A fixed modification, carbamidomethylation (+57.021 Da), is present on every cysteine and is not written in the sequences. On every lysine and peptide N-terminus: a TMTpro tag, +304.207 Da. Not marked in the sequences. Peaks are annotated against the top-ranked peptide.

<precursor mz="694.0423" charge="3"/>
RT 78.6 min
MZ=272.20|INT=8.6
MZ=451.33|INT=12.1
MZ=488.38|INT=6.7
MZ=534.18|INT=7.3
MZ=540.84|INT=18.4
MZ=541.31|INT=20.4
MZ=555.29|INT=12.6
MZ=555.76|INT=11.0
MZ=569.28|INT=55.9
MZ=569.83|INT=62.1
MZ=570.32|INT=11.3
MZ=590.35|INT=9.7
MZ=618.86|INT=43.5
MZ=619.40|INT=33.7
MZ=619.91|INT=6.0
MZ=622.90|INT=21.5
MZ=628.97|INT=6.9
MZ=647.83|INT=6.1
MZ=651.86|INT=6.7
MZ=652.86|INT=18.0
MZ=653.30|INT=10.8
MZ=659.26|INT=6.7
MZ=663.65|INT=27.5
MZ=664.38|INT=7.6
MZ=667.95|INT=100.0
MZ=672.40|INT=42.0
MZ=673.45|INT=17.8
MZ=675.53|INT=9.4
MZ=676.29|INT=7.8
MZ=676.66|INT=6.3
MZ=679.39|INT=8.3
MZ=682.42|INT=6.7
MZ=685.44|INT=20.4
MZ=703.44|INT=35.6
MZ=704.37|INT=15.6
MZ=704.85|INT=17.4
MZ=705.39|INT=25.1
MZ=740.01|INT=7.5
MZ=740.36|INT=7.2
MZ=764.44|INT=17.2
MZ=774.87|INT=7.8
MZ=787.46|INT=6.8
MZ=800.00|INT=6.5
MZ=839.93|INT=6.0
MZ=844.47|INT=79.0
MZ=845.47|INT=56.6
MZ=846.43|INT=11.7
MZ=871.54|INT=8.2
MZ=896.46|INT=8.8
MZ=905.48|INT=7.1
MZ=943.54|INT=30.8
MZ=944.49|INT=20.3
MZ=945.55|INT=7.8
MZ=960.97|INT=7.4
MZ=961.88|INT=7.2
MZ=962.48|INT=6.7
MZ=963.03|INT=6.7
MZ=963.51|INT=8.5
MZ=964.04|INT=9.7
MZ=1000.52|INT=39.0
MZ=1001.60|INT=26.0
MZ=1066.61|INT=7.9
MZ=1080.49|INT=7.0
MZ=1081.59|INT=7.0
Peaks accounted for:
m/z 272.20: y2
m/z 540.84: y9++
m/z 569.28: b8++
m/z 590.35: b3
m/z 618.86: b9++
m/z 672.40: y5
m/z 673.45: y5 isotope
m/z 685.44: b4-H2O
m/z 703.44: b4
m/z 704.37: b4 isotope
m/z 704.85: b11++
m/z 787.46: y6
m/z 844.47: y7
m/z 871.54: b6
m/z 943.54: y8
m/z 944.49: y8 isotope
m/z 1000.52: b7
m/z 1001.60: b7 isotope
m/z 1080.49: y9
Possible peptides:
#1 VEGLPAEHVGDWTLPR, 0.99
Elemental formula: C88[13C]7H147N23[15N]2O27
Theoretical neutral mass: 2079.1074 Da
Error: -1.1 ppm
Matched intensity: 43%
Bonds covered: 9 of 15
From protein: Serine phosphatase RsbU, regulator of sigma subunit (KY5_5192, A0A291QEI0)
Residues: 741-756

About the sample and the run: Sample species: Streptomyces formicae. Sample details: material: whole-cell biomass; medium: SFM agar; time: 5 days growth. The digestion used trypsin. Acquisition: CID on Orbitrap Eclipse. Low-resolution MS/MS; allow 0.5 m/z on fragment masses.